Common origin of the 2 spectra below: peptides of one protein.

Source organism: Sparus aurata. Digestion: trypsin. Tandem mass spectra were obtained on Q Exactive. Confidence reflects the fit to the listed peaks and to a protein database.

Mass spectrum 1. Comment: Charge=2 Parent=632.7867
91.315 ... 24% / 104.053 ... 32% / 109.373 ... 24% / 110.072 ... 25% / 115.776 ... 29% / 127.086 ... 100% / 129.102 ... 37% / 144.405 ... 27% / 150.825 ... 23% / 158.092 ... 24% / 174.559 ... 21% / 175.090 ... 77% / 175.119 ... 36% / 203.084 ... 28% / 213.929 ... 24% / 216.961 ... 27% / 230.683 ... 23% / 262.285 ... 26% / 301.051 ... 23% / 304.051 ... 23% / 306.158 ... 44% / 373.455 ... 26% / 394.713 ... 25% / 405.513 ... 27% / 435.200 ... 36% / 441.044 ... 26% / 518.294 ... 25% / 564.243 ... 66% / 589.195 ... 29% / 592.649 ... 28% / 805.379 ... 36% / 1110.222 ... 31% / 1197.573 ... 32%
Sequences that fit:
* AMEQQLEEMR [0.99]
Interpreted peaks:
91.315 ... 24% = n/a / 104.053 ... 32% = M immonium / 109.373 ... 24% = n/a / 110.072 ... 25% = n/a / 115.776 ... 29% = n/a / 127.086 ... 100% = n/a / 129.102 ... 37% = n/a / 144.405 ... 27% = n/a / 150.825 ... 23% = n/a / 158.092 ... 24% = y1-NH3 / 174.559 ... 21% = n/a / 175.090 ... 77% = a2 / 175.119 ... 36% = y1 / 203.084 ... 28% = b2 / 213.929 ... 24% = n/a / 216.961 ... 27% = n/a / 230.683 ... 23% = n/a / 262.285 ... 26% = n/a / 301.051 ... 23% = n/a / 304.051 ... 23% = n/a / 306.158 ... 44% = y2 / 373.455 ... 26% = n/a / 394.713 ... 25% = n/a / 405.513 ... 27% = n/a / 435.200 ... 36% = y3 / 441.044 ... 26% = n/a / 518.294 ... 25% = n/a / 564.243 ... 66% = y4 / 589.195 ... 29% = n/a / 592.649 ... 28% = n/a / 805.379 ... 36% = y6 / 1110.222 ... 31% = n/a / 1197.573 ... 32% = n/a

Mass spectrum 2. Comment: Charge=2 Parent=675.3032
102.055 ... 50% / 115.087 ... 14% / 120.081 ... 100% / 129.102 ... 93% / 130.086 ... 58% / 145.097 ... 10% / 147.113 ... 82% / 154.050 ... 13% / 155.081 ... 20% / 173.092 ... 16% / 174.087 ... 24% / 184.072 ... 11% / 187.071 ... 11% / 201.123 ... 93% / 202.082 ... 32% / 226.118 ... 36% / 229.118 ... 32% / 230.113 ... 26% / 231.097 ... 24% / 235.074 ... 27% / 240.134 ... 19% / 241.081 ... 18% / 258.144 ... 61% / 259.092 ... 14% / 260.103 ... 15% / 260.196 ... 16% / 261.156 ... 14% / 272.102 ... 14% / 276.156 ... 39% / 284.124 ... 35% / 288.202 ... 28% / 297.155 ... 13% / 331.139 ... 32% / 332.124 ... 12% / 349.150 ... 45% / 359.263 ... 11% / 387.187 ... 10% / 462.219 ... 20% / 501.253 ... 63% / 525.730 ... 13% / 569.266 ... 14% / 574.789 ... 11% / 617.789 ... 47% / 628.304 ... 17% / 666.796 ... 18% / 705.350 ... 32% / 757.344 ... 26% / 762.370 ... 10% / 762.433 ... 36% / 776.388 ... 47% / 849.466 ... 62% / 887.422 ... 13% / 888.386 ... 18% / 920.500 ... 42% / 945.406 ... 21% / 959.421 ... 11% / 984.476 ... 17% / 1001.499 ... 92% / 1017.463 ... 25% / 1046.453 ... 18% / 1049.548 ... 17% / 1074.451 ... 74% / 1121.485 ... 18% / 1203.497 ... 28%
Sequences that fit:
* DLAGRDEMGEEK [0.99]
Interpreted peaks:
102.055 ... 50% = E immonium / 115.087 ... 14% = n/a / 120.081 ... 100% = n/a / 129.102 ... 93% = y1-H2O / 130.086 ... 58% = y1-NH3 / 145.097 ... 10% = n/a / 147.113 ... 82% = y1 / 154.050 ... 13% = n/a / 155.081 ... 20% = n/a / 173.092 ... 16% = n/a / 174.087 ... 24% = n/a / 184.072 ... 11% = n/a / 187.071 ... 11% = n/a / 201.123 ... 93% = a2 / 202.082 ... 32% = n/a / 226.118 ... 36% = n/a / 229.118 ... 32% = b2 / 230.113 ... 26% = n/a / 231.097 ... 24% = n/a / 235.074 ... 27% = n/a / 240.134 ... 19% = n/a / 241.081 ... 18% = n/a / 258.144 ... 61% = y2-H2O / 259.092 ... 14% = n/a / 260.103 ... 15% = n/a / 260.196 ... 16% = n/a / 261.156 ... 14% = n/a / 272.102 ... 14% = n/a / 276.156 ... 39% = y2 / 284.124 ... 35% = n/a / 288.202 ... 28% = n/a / 297.155 ... 13% = n/a / 331.139 ... 32% = n/a / 332.124 ... 12% = n/a / 349.150 ... 45% = n/a / 359.263 ... 11% = n/a / 387.187 ... 10% = y3-H2O / 462.219 ... 20% = y4 / 501.253 ... 63% = n/a / 525.730 ... 13% = y9^2 / 569.266 ... 14% = n/a / 574.789 ... 11% = n/a / 617.789 ... 47% = y11^2 / 628.304 ... 17% = b6 / 666.796 ... 18% = parent-NH3^2 / 705.350 ... 32% = n/a / 757.344 ... 26% = b7 / 762.370 ... 10% = n/a / 762.433 ... 36% = n/a / 776.388 ... 47% = n/a / 849.466 ... 62% = n/a / 887.422 ... 13% = n/a / 888.386 ... 18% = b8 / 920.500 ... 42% = n/a / 945.406 ... 21% = b9 / 959.421 ... 11% = n/a / 984.476 ... 17% = n/a / 1001.499 ... 92% = n/a / 1017.463 ... 25% = n/a / 1046.453 ... 18% = a10 / 1049.548 ... 17% = n/a / 1074.451 ... 74% = b10 / 1121.485 ... 18% = y10 / 1203.497 ... 28% = b11

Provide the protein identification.
Myosin-9 (MYH9, A0A671YF00).